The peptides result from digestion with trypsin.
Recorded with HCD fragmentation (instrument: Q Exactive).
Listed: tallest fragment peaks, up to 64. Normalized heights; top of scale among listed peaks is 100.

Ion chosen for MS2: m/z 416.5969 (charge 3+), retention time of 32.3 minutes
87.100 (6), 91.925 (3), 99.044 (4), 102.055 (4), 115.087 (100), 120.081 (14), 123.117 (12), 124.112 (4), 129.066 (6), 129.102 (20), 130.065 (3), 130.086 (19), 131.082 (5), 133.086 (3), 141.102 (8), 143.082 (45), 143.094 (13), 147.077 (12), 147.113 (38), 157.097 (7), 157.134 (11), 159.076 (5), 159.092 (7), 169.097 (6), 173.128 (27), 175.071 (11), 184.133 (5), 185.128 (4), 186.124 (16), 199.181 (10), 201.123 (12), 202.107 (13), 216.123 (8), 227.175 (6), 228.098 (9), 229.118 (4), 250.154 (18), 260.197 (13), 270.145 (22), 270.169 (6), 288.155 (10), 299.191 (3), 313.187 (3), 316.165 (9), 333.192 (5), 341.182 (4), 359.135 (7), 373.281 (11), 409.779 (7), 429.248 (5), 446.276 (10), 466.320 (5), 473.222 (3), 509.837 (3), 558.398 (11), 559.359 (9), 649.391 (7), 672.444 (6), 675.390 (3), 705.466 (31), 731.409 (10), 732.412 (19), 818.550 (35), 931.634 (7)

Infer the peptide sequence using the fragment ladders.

The 3+ precursor at m/z 416.5969 corresponds to a neutral mass of 1246.769 Da.

From a start of water plus a proton (19.018), the y ions read from the C-terminal end:
y1 147.113: +128.095 = K
y2 260.197: +113.084 = L/I
y3 373.281: +113.084 = L/I
y4 558.398: +185.117 = K(+57.02)
y5 705.466: +147.068 = F
y6 818.550: +113.084 = L/I
y7 931.634: +113.084 = L/I
Spacing between the final y ion and MH+: 316.14 = perhaps C(+57.02) + R (order unknown)

Partial sequence: [gap 316.14]LLFK(+57.02)LLK. L is written for L/I.

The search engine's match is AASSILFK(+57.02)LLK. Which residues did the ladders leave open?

316.14 Da is AASS, whose residues add up to 316.138.
Whole peptide: calculated 1246.765 Da, measured 1246.769.

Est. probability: 90%
Fragment assignments:
y1: 147.113
y2: 260.197
y3: 373.281
y4: 558.398
y5: 705.466
y6: 818.550
y6^2: 409.779
y7: 931.634
y7^2: 466.320
y8^2: 509.837
b2: 143.082
y1-H2O: 129.102
y1-NH3: 130.086
b8-H2O^2: 429.248
a2: 115.087
internal AS-CO: 131.082
internal SS-CO: 147.077
internal AS: 159.076
internal SI-CO: 173.128
internal SS: 175.071
internal IL-CO: 199.181
internal SI: 201.123
internal IL: 227.175
internal SSI-H2O: 270.145
internal SSI: 288.155
internal FK(+57.02): 333.192
internal LFK(+57.02): 446.276
internal ILFK(+57.02): 559.359
F immonium: 120.081